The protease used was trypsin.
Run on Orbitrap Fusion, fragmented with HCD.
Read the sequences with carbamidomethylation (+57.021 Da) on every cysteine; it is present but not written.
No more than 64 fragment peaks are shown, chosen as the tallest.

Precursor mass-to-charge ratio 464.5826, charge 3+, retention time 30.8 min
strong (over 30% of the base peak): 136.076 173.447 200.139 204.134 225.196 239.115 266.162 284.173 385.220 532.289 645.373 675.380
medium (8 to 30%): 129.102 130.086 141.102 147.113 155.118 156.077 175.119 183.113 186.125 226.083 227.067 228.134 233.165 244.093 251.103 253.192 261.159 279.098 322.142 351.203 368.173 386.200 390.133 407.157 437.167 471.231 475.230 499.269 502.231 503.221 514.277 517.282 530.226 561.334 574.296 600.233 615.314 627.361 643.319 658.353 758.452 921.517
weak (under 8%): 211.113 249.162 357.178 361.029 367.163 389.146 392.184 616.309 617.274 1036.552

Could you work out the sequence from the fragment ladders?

The neutral mass calculated from the precursor m/z 464.5826 and charge 3+ is 1390.726 Da.

Take water plus a proton (19.018) as the start and read the y series from the C-terminus:
y1 147.113: +128.095 = K
y2 284.173: +137.060 = H
y3 385.220: +101.047 = T
y4 532.289: +147.069 = F
y5 645.373: +113.084 = L/I
y6 758.452: +113.079 = L/I
y7 921.517: +163.065 = Y
y8 1036.552: +115.035 = D
From the last y ion to the whole peptide (MH+): 355.18 = an unassigned stretch

That gives (355.18 Da)DYLLFTHK; these steps do not settle the rest. L = Leu or Ile.

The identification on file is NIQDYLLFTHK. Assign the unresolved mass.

355.18 = NIQ (calculated 355.186)
Peptide mass: 1390.725 Da (calculated).

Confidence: 99%
Fragment matches:
ion	m/z
y1-H2O	129.102
y1-NH3	130.086
imm. Y	136.076
y1	147.113
a2	200.139
b2	228.134
y2-H2O	266.162
y2	284.173
IQD internal	357.178
y3	385.220
DYL internal	392.184
QDY internal	407.157
LFTH internal	499.269
y4-H2O	514.277
y4	532.289
y9-NH3++	574.296
y5-H2O	627.361
y5	645.373
y6	758.452
y7	921.517
y8	1036.552